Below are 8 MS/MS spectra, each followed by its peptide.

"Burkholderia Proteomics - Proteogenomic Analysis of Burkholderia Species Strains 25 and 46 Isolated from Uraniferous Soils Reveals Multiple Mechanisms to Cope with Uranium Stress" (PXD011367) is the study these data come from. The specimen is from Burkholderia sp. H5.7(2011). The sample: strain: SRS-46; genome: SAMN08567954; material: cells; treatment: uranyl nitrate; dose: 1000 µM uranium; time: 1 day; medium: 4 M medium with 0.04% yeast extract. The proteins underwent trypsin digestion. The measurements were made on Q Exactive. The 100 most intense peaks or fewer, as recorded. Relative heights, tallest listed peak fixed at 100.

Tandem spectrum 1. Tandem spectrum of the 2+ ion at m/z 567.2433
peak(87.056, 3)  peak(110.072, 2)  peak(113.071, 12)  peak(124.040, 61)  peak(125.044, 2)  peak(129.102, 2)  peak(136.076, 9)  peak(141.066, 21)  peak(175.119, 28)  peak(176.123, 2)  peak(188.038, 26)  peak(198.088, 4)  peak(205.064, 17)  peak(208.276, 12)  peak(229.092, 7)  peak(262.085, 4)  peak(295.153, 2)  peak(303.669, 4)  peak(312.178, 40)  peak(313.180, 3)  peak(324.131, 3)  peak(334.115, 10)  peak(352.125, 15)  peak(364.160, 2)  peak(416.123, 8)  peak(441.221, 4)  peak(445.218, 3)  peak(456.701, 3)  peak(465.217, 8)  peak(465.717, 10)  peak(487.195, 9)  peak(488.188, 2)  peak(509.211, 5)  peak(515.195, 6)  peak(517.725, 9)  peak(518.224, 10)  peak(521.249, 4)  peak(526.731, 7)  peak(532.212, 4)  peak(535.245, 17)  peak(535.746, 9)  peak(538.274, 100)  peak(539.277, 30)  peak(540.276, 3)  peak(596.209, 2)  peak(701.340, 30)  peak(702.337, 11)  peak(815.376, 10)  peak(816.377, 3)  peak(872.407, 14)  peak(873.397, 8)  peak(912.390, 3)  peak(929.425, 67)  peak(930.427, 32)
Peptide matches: {"GM[+15.9949]GGNYPEHR": "secure, 99%"}
Peaks accounted for:
87.056 immonium N
110.072 immonium H
136.076 immonium Y
141.066 b2-CH4SO
175.119 y1
176.123 y1 iso1
198.088 b3-CH4SO
205.064 b2
229.092 int GGN
262.085 b3
295.153 y2-NH3
312.178 y2
313.180 y2 iso1
364.160 int PEH
416.123 b5-NH3
441.221 y3
456.701 y8-NH3 2+
465.217 y8 2+
521.249 y4-NH3
532.212 b6-CH4SO
535.245 precursor-CH4SO 2+
535.746 precursor-CH4SO 2+ iso1
538.274 y4
539.277 y4 iso1
540.276 y4 iso2
596.209 b6
701.340 y5
702.337 y5 iso1
815.376 y6
816.377 y6 iso1
872.407 y7
912.390 y8-NH3
929.425 y8
930.427 y8 iso1

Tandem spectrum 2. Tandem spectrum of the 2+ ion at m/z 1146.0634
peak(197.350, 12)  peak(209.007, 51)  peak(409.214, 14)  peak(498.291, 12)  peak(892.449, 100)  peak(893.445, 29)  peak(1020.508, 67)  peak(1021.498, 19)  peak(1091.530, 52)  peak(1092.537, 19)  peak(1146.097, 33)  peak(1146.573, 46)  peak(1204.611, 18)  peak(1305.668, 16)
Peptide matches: {"STLYSFSAETLAGAPASLDAYR": "probable, 90%"}
Peaks accounted for:
409.214 y3
892.449 y8
893.445 y8 iso1
1020.508 y10
1091.530 y11
1092.537 y11 iso1
1204.611 y12
1305.668 y13

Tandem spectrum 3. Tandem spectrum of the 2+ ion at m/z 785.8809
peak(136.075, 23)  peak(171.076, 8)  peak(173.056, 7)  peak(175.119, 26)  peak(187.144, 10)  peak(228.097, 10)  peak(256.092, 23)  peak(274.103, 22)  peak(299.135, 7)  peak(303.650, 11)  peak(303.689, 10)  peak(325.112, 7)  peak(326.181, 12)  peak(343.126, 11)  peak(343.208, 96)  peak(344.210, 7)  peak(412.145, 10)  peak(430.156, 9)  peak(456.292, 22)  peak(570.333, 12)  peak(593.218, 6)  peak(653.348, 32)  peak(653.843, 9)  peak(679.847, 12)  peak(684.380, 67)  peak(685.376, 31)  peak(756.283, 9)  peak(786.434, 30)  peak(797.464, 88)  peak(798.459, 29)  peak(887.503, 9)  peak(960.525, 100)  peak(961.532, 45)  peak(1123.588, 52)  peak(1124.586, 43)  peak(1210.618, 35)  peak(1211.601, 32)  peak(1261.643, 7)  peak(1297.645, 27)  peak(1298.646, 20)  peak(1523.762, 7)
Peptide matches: {"DGTSSYYINNLPAR": "secure, 99%"}
Peaks accounted for:
136.075 immonium Y
173.056 b2
175.119 y1
256.092 b3-H2O
274.103 b3
326.181 y3-NH3
343.126 b4-H2O
343.208 y3
344.210 y3 iso1
430.156 b5-H2O
456.292 y4
570.333 y5
593.218 b6-H2O
684.380 y6
756.283 b7-H2O
797.464 y7
960.525 y8
961.532 y8 iso1
1123.588 y9
1124.586 y9 iso1
1210.618 y10
1297.645 y11
1298.646 y11 iso1

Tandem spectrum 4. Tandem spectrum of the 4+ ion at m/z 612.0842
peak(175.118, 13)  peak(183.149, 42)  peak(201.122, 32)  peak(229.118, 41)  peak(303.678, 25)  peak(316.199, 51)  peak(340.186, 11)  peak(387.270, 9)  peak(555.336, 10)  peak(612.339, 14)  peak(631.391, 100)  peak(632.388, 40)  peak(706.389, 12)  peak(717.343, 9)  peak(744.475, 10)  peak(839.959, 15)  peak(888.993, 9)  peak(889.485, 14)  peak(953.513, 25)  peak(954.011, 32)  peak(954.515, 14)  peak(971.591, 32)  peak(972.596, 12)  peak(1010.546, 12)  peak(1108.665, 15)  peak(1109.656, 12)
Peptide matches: {"IDTPIEVDYYKHGGILPFVLR": "probable, 90%"}
Peaks accounted for:
175.118 y1
201.122 a2
229.118 b2
316.199 y5 2+
340.186 int PIE
387.270 y3
631.391 y5
632.388 y5 iso1
717.343 int PIEVDY
744.475 y6
888.993 y15 2+
953.513 y16 2+
954.011 y16 2+ iso1
954.515 y16 2+ iso2
1108.665 y10

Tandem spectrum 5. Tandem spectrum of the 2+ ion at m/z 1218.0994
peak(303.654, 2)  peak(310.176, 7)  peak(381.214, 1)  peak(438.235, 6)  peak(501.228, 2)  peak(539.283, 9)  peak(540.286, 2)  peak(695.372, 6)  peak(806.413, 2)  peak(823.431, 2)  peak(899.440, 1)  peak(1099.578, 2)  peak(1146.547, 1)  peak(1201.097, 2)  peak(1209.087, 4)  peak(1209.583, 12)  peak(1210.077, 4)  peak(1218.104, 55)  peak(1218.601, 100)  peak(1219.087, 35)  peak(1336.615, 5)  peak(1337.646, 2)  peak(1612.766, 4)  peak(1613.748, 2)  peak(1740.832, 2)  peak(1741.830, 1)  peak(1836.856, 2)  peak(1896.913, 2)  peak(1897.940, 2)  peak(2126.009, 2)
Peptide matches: {"STAQEVTANRYDYIQGVTGAYK": "probable, 90%"}
Peaks accounted for:
310.176 y2
381.214 y3
438.235 y4
539.283 y5
540.286 y5 iso1
695.372 y7
823.431 y8
1099.578 y10
1209.087 precursor-H2O 2+
1209.583 precursor-NH3 2+
1210.077 precursor-NH3 2+ iso1
1218.104 precursor 2+
1218.601 precursor 2+ iso1
1336.615 b12
1612.766 b14
1740.832 b15
1741.830 b15 iso1
1896.913 b17
2126.009 b20

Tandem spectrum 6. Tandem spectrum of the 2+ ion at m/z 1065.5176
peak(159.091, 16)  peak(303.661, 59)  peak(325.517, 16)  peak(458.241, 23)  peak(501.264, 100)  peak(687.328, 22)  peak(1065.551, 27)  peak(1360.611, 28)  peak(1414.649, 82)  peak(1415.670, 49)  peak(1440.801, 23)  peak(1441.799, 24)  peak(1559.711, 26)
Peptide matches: {"TIGWIAQWNEMIADPEQK": "probable, 90%"}
Peaks accounted for:
159.091 immonium W
458.241 b4
501.264 y4
687.328 y6
1360.611 y11
1559.711 y13

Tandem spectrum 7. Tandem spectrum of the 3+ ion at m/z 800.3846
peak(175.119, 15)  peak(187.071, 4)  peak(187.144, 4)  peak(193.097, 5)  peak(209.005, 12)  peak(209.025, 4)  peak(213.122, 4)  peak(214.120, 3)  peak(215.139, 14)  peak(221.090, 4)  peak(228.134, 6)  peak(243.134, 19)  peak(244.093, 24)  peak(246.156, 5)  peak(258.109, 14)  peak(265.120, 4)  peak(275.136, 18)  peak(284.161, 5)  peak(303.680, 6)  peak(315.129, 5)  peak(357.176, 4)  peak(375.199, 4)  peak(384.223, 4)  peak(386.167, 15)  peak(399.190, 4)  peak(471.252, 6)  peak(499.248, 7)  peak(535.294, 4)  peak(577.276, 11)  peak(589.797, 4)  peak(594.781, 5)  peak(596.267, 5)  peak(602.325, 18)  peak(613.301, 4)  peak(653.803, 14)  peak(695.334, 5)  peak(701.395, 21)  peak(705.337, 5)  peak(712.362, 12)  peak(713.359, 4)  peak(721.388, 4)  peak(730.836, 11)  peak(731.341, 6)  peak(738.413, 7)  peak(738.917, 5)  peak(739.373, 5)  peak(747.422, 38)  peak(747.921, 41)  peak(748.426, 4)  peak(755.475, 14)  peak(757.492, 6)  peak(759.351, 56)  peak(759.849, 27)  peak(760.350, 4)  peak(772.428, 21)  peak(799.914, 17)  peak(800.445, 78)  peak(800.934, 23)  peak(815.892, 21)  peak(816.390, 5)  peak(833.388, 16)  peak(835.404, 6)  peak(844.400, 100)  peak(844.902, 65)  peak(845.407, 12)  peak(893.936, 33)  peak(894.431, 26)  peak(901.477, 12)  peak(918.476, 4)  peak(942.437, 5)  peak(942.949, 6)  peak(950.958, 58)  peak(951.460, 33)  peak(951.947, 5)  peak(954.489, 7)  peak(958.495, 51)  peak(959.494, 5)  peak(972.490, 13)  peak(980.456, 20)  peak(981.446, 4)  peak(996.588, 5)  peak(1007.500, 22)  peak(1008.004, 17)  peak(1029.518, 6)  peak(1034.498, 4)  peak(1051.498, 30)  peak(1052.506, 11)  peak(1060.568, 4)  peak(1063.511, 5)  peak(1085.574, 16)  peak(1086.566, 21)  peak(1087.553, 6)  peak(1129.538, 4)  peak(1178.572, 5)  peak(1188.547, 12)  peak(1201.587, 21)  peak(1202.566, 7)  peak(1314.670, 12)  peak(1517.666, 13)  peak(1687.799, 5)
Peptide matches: {"AADQLNVGLAGGGTHAFQQWSDR": "probable, 90%"}
Peaks accounted for:
175.119 y1
258.109 b3
315.129 int ADQ
357.176 int DQL
384.223 int LNVG
386.167 b4
499.248 b5
596.267 b6-NH3
613.301 b6
695.334 b7-NH3
712.362 b7
713.359 b7 iso1
759.351 y14 2+
759.849 y14 2+ iso1
760.350 y14 2+ iso2
815.892 y15 2+
816.390 y15 2+ iso1
835.404 y16-H2O 2+
844.400 y16 2+
844.902 y16 2+ iso1
845.407 y16 2+ iso2
893.936 y17 2+
894.431 y17 2+ iso1
942.437 y18-NH3 2+
950.958 y18 2+
951.460 y18 2+ iso1
1007.500 y19 2+
1008.004 y19 2+ iso1
1687.799 y16
Further peaks fit a co-eluting peptide: IEVGKENTTIIDGAGEAVNIEAR (3+), giving b2 243.134, y2 246.156, y3 375.199, y5 602.325, y6 701.395, y7 772.428, y8 901.477, y9 958.495, y12 1201.587, y13 1314.670

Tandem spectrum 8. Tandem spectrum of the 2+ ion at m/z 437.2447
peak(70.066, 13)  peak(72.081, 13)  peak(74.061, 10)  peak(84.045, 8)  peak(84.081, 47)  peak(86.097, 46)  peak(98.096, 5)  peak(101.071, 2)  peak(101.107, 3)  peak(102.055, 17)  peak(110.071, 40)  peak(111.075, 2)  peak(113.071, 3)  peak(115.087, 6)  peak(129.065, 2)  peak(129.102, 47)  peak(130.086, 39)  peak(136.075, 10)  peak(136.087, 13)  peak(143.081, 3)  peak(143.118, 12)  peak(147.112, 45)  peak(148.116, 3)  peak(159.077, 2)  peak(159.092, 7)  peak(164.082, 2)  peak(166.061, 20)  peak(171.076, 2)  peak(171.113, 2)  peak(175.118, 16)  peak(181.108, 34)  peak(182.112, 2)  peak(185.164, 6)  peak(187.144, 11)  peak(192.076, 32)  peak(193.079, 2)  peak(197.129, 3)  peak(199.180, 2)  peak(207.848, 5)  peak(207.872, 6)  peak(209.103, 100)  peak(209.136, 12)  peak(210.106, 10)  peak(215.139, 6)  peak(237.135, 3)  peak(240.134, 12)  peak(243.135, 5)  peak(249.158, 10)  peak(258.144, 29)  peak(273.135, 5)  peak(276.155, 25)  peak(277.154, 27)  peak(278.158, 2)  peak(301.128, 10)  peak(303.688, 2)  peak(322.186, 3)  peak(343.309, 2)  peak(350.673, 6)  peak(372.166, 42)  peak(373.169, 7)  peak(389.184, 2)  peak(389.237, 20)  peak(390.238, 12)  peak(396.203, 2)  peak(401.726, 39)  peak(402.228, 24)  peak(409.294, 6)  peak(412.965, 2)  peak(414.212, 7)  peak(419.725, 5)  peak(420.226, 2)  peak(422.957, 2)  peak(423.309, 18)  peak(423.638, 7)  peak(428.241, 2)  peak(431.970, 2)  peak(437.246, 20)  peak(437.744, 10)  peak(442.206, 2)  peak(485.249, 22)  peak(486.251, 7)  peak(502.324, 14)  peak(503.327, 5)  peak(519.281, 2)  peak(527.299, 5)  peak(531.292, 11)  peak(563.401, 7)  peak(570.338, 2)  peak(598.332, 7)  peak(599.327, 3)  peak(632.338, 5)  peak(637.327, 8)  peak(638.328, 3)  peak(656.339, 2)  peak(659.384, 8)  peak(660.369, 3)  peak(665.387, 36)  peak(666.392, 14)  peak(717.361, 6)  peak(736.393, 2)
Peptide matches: {"AHYLIEK": "secure, 99%"}
Peaks accounted for:
84.045 immonium E-H2O
84.081 immonium K-NH3
86.097 immonium L/I
101.107 immonium K
102.055 immonium E
110.071 immonium H
111.075 immonium H iso1
129.102 y1-H2O
130.086 y1-NH3
136.075 immonium Y
147.112 y1
148.116 y1 iso1
181.108 a2
182.112 a2 iso1
209.103 b2
210.106 b2 iso1
215.139 int IE-CO
243.135 int IE
249.158 int YL-CO
258.144 y2-H2O
273.135 int HY-CO
276.155 y2
277.154 int YL
278.158 int YL iso1
301.128 int HY
372.166 b3
373.169 b3 iso1
389.237 y3
390.238 int YLI
401.726 y6 2+
402.228 y6 2+ iso1
414.212 int HYL
428.241 precursor-H2O 2+
437.246 precursor 2+
437.744 precursor 2+ iso1
485.249 b4
486.251 b4 iso1
502.324 y4
503.327 y4 iso1
519.281 int YLIE
527.299 int HYLI
570.338 a5
598.332 b5
665.387 y5
666.392 y5 iso1